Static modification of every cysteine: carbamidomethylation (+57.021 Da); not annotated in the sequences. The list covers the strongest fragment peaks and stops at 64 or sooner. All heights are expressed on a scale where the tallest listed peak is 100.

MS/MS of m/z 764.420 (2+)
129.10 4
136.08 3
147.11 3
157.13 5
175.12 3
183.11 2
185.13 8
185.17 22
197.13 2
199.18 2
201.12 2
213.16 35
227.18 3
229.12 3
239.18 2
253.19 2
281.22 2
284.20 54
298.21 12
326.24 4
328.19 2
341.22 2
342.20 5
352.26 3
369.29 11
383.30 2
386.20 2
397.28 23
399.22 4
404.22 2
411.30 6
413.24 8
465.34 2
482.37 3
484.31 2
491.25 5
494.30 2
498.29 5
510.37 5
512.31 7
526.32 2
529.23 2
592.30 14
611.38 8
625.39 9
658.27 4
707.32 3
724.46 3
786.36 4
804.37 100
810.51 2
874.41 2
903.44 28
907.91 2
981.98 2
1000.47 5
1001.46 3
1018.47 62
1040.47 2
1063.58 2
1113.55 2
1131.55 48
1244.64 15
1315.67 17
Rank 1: VLALLDVPDTSQEK
Posterior probability: 99%
Alternative assignments: nothing close
Modifications: none
Calculated mass: 1526.8192 Da
Intensity explained: 88%
Bond coverage: 11 of 13
Measured neutral mass: 1526.825 Da
Peak labels: 129.10: y1-H2O, 147.11: y1, 157.13: int LA-CO, 185.13: int LA, 185.17: a2, 197.13: int VP, 199.18: int LL-CO, 201.12: int LD-CO, 213.16: b2, 227.18: int LL, 229.12: int LD, 284.20: b3, 298.21: int LAL, 328.19: int LDV, 342.20: int LLD, 369.29: a4, 386.20: y3-H2O, 397.28: b4, 404.22: y3, 411.30: int LALL, 413.24: int ALLD, 482.37: a5, 491.25: y4, 510.37: b5, 529.23: int PDTSQ, 592.30: y5, 625.39: b6, 658.27: int PDTSQE, 707.32: y6, 724.46: b7, 786.36: y7-H2O, 804.37: y7, 903.44: y8, 1000.47: y9-H2O, 1018.47: y9, 1113.55: y10-H2O, 1131.55: y10, 1244.64: y11, 1315.67: y12

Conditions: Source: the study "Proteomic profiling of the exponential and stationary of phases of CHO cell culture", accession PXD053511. Sample: Cricetulus griseus. Sample details: strain: CHO-K1GS (non-antibody producing); material: cell pellet; medium: CD FortiCHO with 4 mM L-glutamine; treatment: cycloheximide before harvest; dose: 100 µg/ml for 5 min; time: 96 h (exponential phase). The peptides result from digestion with trypsin. These are HCD spectra acquired on Orbitrap Eclipse.